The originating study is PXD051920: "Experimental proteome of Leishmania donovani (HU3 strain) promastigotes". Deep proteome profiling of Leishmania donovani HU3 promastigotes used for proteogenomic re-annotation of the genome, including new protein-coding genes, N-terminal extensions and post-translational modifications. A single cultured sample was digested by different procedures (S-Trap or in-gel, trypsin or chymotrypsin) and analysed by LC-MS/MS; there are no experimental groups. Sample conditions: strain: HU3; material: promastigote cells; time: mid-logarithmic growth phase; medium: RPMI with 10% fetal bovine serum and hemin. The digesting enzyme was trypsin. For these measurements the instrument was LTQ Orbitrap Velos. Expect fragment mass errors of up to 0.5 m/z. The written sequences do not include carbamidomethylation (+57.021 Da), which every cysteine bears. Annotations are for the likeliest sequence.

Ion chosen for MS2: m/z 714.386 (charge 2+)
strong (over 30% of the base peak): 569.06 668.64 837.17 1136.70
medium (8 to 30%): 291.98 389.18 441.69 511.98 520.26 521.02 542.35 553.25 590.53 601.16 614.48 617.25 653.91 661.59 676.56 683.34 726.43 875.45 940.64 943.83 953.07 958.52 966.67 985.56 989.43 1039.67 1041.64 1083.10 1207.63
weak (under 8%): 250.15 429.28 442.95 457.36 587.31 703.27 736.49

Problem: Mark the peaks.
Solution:
- 542.35: y4
- 726.43: y6 +IA
- 940.64: y8 +DV
- 1039.67: y9 +V
- 520.26: y9++
- 1136.70: y10 +P
- 569.06: y10++
- 1207.63: y11 +A
- 389.18: b4

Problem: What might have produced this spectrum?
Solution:
  GYAPVDVIATFFK (prob. 99%)

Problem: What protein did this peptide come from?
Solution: Replication factor C C-terminal domain family protein (CGC20_33105, A0A3Q8IDA5), residues 293 to 305.

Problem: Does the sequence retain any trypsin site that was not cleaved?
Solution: Zero.